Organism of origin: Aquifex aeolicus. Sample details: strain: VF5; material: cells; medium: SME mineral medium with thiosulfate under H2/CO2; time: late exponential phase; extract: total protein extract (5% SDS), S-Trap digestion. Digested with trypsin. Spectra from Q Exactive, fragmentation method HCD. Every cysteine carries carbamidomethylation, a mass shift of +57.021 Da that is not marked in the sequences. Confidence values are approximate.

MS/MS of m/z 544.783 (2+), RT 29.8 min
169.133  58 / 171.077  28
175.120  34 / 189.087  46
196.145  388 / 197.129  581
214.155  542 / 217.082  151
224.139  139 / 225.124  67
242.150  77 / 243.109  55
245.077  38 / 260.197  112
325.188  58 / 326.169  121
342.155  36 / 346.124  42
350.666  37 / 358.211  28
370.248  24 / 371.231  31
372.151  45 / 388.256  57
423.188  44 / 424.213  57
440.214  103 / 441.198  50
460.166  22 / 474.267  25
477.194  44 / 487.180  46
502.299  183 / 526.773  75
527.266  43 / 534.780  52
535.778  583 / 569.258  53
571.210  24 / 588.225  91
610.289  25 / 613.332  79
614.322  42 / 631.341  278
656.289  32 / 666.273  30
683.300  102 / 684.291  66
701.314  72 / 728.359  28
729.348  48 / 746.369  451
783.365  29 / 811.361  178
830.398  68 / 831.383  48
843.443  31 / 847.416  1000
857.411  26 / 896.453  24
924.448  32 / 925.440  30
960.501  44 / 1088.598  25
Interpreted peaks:
* 189.087 = int. TD-CO
* 214.155 = a2
* 217.082 = int. TD
* 224.139 = b2-H2O
* 225.124 = b2-NH3
* 242.150 = b2
* 243.109 = int. NQ
* 245.077 = int. DE
* 260.197 = y2
* 325.188 = b3-H2O
* 326.169 = b3-NH3
* 346.124 = int. TDE
* 370.248 = y3-H2O
* 371.231 = y3-NH3
* 372.151 = int. ENQ
* 388.256 = y3
* 424.213 = y7^2
* 440.214 = b4-H2O
* 441.198 = b4-NH3
* 460.166 = int. TDEN
* 487.180 = int. DENQ
* 502.299 = y4
* 535.778 = p-H2O^2
* 569.258 = b5-H2O
* 613.332 = y5-H2O
* 631.341 = y5
* 683.300 = b6-H2O
* 684.291 = b6-NH3
* 701.314 = b6
* 728.359 = y6-H2O
* 729.348 = y6-NH3
* 746.369 = y6
* 811.361 = b7-H2O
* 830.398 = y7-NH3
* 847.416 = y7
* 924.448 = b8-H2O
* 960.501 = y8
Best match: QITDENQIK
Reliability: secure, 99%
Modified residues: none; Monoisotopic mass: 1087.5510 Da; Matched intensity: 73%; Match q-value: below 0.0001; Taxon: Aquifex aeolicus; Order not fixed by the main ion series: I8-K9